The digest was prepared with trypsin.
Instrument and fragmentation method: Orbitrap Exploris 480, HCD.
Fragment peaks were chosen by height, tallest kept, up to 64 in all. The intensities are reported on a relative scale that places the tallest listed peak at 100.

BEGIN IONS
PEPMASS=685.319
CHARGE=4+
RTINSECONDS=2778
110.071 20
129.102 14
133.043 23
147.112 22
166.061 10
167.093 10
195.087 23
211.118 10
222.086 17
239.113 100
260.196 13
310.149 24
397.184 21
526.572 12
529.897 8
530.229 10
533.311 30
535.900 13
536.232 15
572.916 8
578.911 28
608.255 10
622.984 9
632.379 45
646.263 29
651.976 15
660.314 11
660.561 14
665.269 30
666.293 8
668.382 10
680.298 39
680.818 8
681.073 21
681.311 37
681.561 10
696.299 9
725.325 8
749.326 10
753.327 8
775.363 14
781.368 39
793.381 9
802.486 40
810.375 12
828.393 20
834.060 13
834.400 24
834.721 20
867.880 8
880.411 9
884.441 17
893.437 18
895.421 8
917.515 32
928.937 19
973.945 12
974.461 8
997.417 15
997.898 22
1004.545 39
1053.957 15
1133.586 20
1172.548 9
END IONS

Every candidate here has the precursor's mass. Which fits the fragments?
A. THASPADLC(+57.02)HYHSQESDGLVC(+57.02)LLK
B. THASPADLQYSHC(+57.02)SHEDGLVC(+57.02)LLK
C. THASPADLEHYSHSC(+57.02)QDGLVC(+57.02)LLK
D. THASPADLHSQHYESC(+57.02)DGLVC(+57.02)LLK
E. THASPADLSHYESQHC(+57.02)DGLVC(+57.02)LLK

Candidate A.

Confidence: 0.99
Peak identities: immonium H = 110.071 | y1-H2O = 129.102 | immonium C(cam) = 133.043 | y1 = 147.112 | a2 = 211.118 | b2 = 239.113 | y2 = 260.196 | b3 = 310.149 | b4 = 397.184 | y4 = 533.311 | b14(3+) = 535.900 | b14(3+) isotope = 536.232 | b15(3+) = 578.911 | y5 = 632.379 | b17(3+) = 646.263 | b18(3+) = 665.269 | b7 = 680.298 | prec-H2O(4+) = 680.818 | prec-NH3(4+) = 681.073 | y18(3+) = 725.325 | b8-H2O = 775.363 | y20(3+) = 781.368 | b8 = 793.381 | y7 = 802.486 | y21(3+) = 810.375 | y22(3+) = 834.060 | y22(3+) isotope = 834.400 | b15(2+) = 867.880 | y15-H2O(2+) = 884.441 | y15(2+) = 893.437 | y8 = 917.515 | b18(2+) = 997.417 | y9 = 1004.545 | b19(2+) = 1053.957 | y10 = 1133.586